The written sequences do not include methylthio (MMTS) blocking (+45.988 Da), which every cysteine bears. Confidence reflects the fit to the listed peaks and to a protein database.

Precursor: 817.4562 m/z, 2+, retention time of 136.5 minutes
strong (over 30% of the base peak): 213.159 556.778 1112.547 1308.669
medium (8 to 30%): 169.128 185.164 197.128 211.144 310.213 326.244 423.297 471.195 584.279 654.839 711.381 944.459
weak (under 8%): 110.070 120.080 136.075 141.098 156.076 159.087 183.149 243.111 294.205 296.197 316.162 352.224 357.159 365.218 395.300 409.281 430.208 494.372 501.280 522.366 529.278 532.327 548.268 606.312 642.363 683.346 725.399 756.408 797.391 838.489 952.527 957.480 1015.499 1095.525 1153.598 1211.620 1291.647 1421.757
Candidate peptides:
1. VILPVPAFNVINGGSH (secure, 99%)
Calculated monoisotopic mass: 1632.8988 Da
From protein: Enolase (HPBE_LOCUS19274, A0A183GB30)
Position in protein: 143-158
Taxon: Heligmosomoides polygyrus
Precursor neutral mass: 1632.898 Da
Specificity: one end was not made by the enzyme
Stretches of unproven order: V1-I2, N12-G14
Matched peaks:
| m/z | ion |
|---|---|
| 110.070 | imm. H |
| 120.080 | imm. F |
| 156.076 | y1 |
| 183.149 | int LP-CO |
| 185.164 | a2 |
| 197.128 | int PV |
| 211.144 | int LP |
| 213.159 | b2 |
| 243.111 | y2 |
| 310.213 | int LPV |
| 326.244 | b3 |
| 365.218 | int PVPA |
| 395.300 | a4 |
| 423.297 | b4 |
| 430.208 | int PAFN |
| 471.195 | y5 |
| 494.372 | a5 |
| 522.366 | b5 |
| 529.278 | int PAFNV |
| 548.268 | y11-NH3++ |
| 556.778 | y11++ |
| 584.279 | y6 |
| 606.312 | y12++ |
| 642.363 | int PAFNVI |
| 654.839 | y13++ |
| 683.346 | y7 |
| 711.381 | y14++ |
| 797.391 | y8 |
| 944.459 | y9 |
| 1015.499 | y10 |
| 1095.525 | y11-NH3 |
| 1112.547 | y11 |
| 1211.620 | y12 |
| 1291.647 | y13-NH3 |
| 1308.669 | y13 |
| 1421.757 | y14 |

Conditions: Species: Heligmosomoides polygyrus bakeri. The sample: material: excretory-secretory products; time: L4 stage (6 days post infection). Protease used: trypsin. Measurements were performed with LTQ Orbitrap Elite as the instrument.